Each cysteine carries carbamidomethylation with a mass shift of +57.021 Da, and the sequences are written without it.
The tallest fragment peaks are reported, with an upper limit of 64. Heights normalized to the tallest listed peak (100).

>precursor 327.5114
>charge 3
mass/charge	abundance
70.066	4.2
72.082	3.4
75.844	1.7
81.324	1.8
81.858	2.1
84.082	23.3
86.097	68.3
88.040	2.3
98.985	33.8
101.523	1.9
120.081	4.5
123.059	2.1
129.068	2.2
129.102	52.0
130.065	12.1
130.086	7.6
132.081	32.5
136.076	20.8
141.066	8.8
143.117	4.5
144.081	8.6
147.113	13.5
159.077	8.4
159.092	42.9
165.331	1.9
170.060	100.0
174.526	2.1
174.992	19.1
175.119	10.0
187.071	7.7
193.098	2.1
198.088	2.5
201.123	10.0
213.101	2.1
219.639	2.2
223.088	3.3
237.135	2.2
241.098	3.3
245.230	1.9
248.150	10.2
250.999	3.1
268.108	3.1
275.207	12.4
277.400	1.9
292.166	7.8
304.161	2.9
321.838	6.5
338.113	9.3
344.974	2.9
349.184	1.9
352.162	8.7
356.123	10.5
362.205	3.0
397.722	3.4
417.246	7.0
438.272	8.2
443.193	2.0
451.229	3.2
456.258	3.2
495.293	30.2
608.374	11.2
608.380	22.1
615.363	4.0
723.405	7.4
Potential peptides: {"WADLGYKK": "99%"}
Mods: none
Elemental formula: C47H69N11O12
Explained intensity: 45%
Neutral mass: 979.512 Da
Peak annotations: 86.097 = imm. L/I; 129.102 = y1-H2O; 159.092 = imm. W; 495.293 = y4; 84.082 = imm. K-NH3; 136.076 = imm. Y; 147.113 = y1; 275.207 = y2; 608.374 = y5; 248.150 = y4++; 438.272 = y3; 130.086 = y1-NH3; 723.405 = y6; 321.838 = precursor-NH3+++; 397.722 = y7++; 362.205 = y6++; 88.040 = imm. D; 219.639 = y3++; 349.184 = int(GYK)

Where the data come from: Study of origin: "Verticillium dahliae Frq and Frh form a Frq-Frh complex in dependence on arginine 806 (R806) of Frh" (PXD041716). This sample is of Verticillium dahliae JR2 origin. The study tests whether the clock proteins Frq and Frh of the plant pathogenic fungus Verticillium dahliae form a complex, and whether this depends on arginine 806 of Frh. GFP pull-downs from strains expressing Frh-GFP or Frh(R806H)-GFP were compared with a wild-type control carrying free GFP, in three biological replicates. The sample: strain: JR2; material: mycelium; medium: simulated xylem medium; time: 2 days; extract: GFP pull-down eluate. enzyme=trypsin. Note that the instrument was Q Exactive HF. These are deconvoluted peaks, so an ion of higher charge, the precursor included, can appear at its 1+ m/z.